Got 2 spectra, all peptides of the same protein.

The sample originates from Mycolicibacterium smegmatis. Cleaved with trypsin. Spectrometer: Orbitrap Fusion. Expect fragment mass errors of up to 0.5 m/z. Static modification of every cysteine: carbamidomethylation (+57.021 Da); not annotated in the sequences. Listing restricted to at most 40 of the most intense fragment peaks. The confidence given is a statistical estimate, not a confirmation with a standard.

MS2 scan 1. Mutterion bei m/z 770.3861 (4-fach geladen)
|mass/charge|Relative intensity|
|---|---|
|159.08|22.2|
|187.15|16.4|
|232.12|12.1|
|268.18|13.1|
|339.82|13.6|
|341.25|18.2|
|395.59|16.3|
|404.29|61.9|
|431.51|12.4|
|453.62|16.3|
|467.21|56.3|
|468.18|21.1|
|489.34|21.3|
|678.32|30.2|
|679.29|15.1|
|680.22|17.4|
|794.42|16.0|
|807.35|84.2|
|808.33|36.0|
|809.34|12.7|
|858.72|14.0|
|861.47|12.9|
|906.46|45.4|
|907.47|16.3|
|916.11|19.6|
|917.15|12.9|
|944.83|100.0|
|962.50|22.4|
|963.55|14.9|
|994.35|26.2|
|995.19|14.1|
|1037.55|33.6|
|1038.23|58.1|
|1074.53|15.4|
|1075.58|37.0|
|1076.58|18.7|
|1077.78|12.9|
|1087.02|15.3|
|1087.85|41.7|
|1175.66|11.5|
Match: HDVDPNEVVSVGDEVEALVLTKEDKEGR
Reliability: near certain
Peak assignments:
232.12 y2
339.82 b6²⁺
404.29 b7²⁺
431.51 y7²⁺
453.62 b8²⁺
467.21 b4
468.18 b4 13C
489.34 y4
678.32 b6
679.29 b6 13C
794.42 y14²⁺
807.35 b7
808.33 b7 13C
858.72 y15²⁺
861.47 y7
906.46 b8
907.47 b8 13C
916.11 y16²⁺
944.83 y17²⁺
962.50 y8
963.55 y8 13C
994.35 y18²⁺
1037.55 y19²⁺
1074.53 b10-H2O
1075.58 y9
1076.58 y9 13C
1087.02 y20²⁺

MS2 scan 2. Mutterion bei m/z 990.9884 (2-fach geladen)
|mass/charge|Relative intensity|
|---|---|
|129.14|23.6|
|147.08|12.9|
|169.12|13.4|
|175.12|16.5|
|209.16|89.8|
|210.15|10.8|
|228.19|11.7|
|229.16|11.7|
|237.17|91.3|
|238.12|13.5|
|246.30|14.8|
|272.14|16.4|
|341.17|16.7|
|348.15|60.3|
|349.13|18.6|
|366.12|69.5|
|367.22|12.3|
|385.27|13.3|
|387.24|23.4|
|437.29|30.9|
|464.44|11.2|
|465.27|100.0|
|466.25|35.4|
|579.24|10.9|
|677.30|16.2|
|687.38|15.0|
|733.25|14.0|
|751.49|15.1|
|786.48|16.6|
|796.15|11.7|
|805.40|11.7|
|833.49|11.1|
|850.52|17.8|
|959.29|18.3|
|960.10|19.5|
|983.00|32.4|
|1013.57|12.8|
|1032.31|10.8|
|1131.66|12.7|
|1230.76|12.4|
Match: HVEVPDQVVQVGDDAM[Oxidation]VK
Reliability: near certain
Peak assignments:
129.14 y1-H2O
147.08 y1
209.16 a2
228.19 y2-H2O
229.16 y2-NH3
237.17 b2
246.30 y2
348.15 b3-H2O
366.12 b3
367.22 b3 13C
437.29 a4
464.44 y4
465.27 b4
466.25 b4 13C
579.24 y5
677.30 b6
751.49 y7
805.40 b7
833.49 y8-NH3
850.52 y8
1131.66 b10
1230.76 b11

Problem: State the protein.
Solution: Small ribosomal subunit protein bS1 (rpsA, A0QYY6).

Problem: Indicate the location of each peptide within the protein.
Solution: HDVDPNEVVSVGDEVEALVLTKEDKEGR (72-99), HVEVPDQVVQVGDDAMVK (330-347).

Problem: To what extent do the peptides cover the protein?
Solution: Coverage 10% (46/479 residues).